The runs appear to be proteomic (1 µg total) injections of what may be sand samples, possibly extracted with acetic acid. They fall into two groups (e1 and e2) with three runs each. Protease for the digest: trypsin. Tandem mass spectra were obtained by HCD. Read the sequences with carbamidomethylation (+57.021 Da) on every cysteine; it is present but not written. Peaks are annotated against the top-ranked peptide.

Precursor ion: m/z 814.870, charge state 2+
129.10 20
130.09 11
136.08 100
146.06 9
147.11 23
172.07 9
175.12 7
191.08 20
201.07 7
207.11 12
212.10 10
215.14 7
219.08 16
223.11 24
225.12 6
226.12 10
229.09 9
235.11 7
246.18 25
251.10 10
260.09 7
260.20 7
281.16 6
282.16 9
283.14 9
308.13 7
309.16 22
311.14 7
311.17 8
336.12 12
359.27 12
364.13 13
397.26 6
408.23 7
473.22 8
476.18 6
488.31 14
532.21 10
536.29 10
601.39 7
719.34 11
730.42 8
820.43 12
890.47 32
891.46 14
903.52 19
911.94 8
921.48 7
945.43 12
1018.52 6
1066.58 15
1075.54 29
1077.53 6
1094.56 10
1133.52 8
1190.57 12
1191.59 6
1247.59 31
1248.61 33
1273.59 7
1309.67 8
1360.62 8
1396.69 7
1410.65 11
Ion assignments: 129.10 -> y1-H2O; 130.09 -> y1-NH3; 136.08 -> Imm-Y; 147.11 -> y1; 191.08 -> a2; 201.07 -> b2-H2O; 219.08 -> b2; 223.11 -> int SY-CO; 246.18 -> y2; 251.10 -> int SY; 308.13 -> int SYG; 336.12 -> int YGD; 359.27 -> y3; 364.13 -> b3-H2O; 488.31 -> y4; 532.21 -> int CELE; 601.39 -> y5; 890.47 -> y7; 1018.52 -> y8; 1075.54 -> y9; 1190.57 -> y10; 1247.59 -> y11; 1410.65 -> y12
Candidate sequences:
* MSYGDGQCELEIVK (0.99)
Chemical formula: C68H109N17O25S2; Monoisotopic mass: 1627.7222 Da; Backbone bonds with an ion: 11 of 13